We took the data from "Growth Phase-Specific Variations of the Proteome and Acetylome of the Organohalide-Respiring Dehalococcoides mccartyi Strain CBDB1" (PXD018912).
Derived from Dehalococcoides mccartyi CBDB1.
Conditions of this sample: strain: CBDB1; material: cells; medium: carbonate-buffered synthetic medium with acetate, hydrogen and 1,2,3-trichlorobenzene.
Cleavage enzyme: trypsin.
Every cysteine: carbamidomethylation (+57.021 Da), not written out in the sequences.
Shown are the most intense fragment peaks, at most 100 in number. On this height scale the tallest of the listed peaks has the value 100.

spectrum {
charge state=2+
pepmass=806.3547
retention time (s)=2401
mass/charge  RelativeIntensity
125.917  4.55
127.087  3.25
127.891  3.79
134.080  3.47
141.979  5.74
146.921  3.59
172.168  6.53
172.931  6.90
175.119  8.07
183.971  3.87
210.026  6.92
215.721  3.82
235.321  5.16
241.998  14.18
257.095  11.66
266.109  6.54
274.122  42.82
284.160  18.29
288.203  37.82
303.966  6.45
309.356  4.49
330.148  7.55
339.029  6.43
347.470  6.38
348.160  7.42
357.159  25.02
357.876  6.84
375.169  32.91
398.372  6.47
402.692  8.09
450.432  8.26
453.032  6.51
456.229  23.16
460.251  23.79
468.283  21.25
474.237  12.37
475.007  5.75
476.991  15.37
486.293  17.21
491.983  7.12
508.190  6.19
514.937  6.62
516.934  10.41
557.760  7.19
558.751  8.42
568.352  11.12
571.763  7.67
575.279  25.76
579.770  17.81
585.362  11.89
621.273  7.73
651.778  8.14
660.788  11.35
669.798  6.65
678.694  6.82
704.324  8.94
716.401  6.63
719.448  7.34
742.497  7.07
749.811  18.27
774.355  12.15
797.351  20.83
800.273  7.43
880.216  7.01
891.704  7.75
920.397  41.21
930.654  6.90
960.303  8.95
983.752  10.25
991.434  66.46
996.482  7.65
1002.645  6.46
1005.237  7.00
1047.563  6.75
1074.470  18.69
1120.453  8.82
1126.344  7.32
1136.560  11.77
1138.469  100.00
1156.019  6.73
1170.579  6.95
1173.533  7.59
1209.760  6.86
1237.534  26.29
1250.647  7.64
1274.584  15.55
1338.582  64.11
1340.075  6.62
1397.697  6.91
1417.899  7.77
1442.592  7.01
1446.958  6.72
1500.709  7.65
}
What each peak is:
ion	m/z
y1 +R	175.119
y2 +L	288.203
y4 +GD	460.251
y5 +N[Deamidated]	575.279
y6 +E	704.324
y8 +DT	920.397
y9 +A	991.434
y10 +M[Oxidation]	1138.469
y11 +V	1237.534
y12 +T	1338.582
y12 2+	669.798
y13 2+ +C	749.811
b2 +IC	274.122
b3 +T	375.169
b4 +V	474.237
b5 +M[Oxidation]	621.273
y10-CH4SO	1074.470
y10-H2O	1120.453
y11-CH4SO	1173.533
y12-CH4SO	1274.584
y12-H2O 2+	660.788
b3-H2O	357.159
b4-H2O	456.229
precursor-CH4SO 2+	774.355
precursor-H2O 2+	797.351
internal TVM[Oxidation]-H2O	330.148
internal TVM[Oxidation]	348.160
internal CTVM[Oxidation]	508.190
Ranking:
1) ICTVM[Oxidation]ADTEN[Deamidated]GDLR 99%
Mods: oxidation on M5 and deamidation on N10 | Elemental formula: C63H106N18O27S2 | Intensity explained: 57% | Backbone bonds with an ion: 11 of 13 | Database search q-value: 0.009 | Precursor neutral mass: 1610.695 Da